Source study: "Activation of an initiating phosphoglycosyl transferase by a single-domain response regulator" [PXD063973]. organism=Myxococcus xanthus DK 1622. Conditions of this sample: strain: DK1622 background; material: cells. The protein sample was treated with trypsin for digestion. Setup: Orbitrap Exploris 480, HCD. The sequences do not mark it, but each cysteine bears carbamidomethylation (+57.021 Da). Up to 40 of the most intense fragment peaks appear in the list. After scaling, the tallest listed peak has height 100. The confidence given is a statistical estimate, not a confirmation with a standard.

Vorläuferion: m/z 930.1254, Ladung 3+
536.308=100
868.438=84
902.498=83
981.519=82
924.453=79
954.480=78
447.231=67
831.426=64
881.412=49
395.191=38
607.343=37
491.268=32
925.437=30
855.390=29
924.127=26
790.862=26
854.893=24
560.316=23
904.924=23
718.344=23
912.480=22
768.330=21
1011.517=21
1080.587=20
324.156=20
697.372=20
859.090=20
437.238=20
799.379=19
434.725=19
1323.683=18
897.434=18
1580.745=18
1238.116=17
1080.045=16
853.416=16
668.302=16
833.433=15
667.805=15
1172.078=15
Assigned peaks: 447.231: y5, 560.316: y6 +I, 697.372: y7 +H, 868.438: y9 +GN, 434.725: y9(2+), 981.519: y10 +L, 491.268: y10(2+), 1080.587: y11 +V, 1323.683: y13 +DQ, 954.480: y19(2+), 859.090: y26(3+), 768.330: b8, 881.412: b9 +L, 1580.745: b16, 790.862: b16(2+), 854.893: b17(2+) +Q, 897.434: y18-NH3(2+), 667.805: b14-H2O(2+), 668.302: b14-NH3(2+), 853.416: a9, 924.127: prec-H2O(3+), 924.453: prec-NH3(3+), 855.390: b17(2+) M+1
Candidate peptides:
1) VNTGSGDHLPESASLDQVLGNHIGGGTR (high, 90%)
Calculated monoisotopic mass: 2787.3536 Da | Backbone bonds with an ion: 11 of 27 | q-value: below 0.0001 | Protein match: Tat (Twin-arginine translocation) pathway signal sequence domain protein (MXAN_5487, Q1D143) | Species: Myxococcus xanthus | Neutral mass: 2787.354 Da | Residues the ladder does not order: V1-N2, T3-H8, P10-L15, G20-N21, G24-R28